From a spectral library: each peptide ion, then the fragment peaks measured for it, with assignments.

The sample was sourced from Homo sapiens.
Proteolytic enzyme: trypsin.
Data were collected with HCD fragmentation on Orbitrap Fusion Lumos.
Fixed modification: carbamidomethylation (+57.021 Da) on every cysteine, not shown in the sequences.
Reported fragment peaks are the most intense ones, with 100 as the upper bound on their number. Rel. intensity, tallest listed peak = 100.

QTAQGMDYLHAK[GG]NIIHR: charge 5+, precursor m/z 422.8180
167.346  17
173.127  18
175.119  51 <y1>
178.209  68
178.228  42
190.945  21
209.418  17
251.103  51 <DY-CO internal>
251.149  19 <LH internal>
267.117  34
279.098  20 <DY internal>
303.176  19
312.178  100 <y2>
375.237  23
425.263  66 <y3>
488.404  22
538.348  21 <y4>
551.819  67 <y8^2>
608.362  33 <y9^2>
653.393  21
691.308  25
747.402  25 <y11^2>
747.900  38 <y11^2 isotope>
875.438  45
894.521  23 <y6>
965.558  35 <y7>
1671.553  21
Match probability: 99%